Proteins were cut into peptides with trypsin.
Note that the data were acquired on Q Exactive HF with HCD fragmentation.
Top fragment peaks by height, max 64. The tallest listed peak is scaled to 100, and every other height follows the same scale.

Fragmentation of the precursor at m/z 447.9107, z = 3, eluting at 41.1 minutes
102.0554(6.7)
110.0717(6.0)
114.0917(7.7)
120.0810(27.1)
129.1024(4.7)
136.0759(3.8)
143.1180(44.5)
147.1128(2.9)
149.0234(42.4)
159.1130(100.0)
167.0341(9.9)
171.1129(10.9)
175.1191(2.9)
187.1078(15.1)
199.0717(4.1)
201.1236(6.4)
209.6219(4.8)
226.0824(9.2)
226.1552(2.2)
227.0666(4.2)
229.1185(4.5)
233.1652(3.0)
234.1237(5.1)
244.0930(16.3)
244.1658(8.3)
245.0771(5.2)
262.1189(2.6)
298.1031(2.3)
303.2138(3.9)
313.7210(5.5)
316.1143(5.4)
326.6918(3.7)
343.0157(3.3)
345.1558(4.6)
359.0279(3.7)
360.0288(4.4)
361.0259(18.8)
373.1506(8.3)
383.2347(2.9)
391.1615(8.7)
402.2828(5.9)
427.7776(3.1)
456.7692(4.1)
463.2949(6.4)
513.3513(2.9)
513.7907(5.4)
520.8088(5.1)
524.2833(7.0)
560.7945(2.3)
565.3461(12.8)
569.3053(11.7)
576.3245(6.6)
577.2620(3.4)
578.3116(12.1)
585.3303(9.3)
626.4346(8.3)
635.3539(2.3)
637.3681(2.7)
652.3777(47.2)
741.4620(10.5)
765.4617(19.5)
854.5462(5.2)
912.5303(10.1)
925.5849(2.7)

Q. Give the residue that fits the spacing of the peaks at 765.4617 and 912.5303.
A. Subtraction gives 147.0686, which matches the residue mass of phenylalanine (F) (147.0684).

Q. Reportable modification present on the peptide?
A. No, nothing to report.

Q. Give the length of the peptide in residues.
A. 11 amino acid residues.

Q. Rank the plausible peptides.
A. SVENFLSYVRK (almost certain, 99%)

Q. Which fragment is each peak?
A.
imm(E)	102.06
imm(F)	120.08
y1-H2O	129.10
imm(Y)	136.08
y1	147.11
a2	159.11
b2	187.11
internal-LS	201.12
internal-EN-H2O	226.08
internal-VE	229.12
internal-NF-CO	234.12
internal-EN	244.09
internal-NF	262.12
y2	303.21
y5(2+)	326.69
internal-ENF-H2O	373.15
y6(2+)	383.23
internal-ENF	391.16
y3	402.28
y7(2+)	456.77
y8(2+)	513.79
y4	565.35
y9-H2O(2+)	569.31
b5	577.26
y9(2+)	578.31
y5-NH3	635.35
y5	652.38
y6	765.46
y7	912.53

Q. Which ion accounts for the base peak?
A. The peak at m/z 159.1130 belongs to a2, i.e. the first 2 residues (SV), charge 1+, minus CO.

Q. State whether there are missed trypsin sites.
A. The number of missed sites is 1: after R10.